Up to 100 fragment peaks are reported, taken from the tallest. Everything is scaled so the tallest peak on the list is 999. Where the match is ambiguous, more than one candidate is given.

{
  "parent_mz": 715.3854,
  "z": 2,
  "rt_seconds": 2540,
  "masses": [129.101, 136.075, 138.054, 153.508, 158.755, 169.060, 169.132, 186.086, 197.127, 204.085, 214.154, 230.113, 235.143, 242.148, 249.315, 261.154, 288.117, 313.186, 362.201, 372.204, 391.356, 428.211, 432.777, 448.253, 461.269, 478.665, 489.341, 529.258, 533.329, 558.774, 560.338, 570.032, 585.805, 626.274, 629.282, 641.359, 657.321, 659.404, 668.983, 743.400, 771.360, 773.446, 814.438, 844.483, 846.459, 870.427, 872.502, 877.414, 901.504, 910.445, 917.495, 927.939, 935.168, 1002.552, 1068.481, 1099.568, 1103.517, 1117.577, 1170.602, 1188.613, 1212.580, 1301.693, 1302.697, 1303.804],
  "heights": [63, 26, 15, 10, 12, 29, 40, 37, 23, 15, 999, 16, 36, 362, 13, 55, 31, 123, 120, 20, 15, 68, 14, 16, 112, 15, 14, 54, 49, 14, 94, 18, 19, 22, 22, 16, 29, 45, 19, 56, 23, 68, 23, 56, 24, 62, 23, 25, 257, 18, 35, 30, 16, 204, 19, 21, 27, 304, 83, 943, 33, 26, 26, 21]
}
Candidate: [Carbamidomethyl]-AIADTGANVVVTGGK - 0.80
Peaks accounted for: y3 (261.154); y4 (362.201); y5 (461.269); y6 (560.338); y7 (659.404); y8 (773.446); y9 (844.483); y10 (901.504); y11 (1002.552); y12 (1117.577); y13 (1188.613); y14 (1301.693); b2 (242.148); b3 (313.186); b4 (428.211); b5 (529.258); b7 (657.321); b8 (771.360); b9 (870.427); y1-18 (129.101); y12-18 (1099.568); y13-18 (1170.602); y13-18^2 (585.805); a2 (214.154); int. AN (186.086); int. TGA (230.113); int. ADT (288.117); y14 M+1 (1302.697)

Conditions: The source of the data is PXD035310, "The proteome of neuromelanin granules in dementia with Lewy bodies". In terms of species, the sample is from Homo sapiens. The sample was digested using trypsin. Spectra were acquired by HCD fragmentation; the instrument was Orbitrap Fusion Lumos.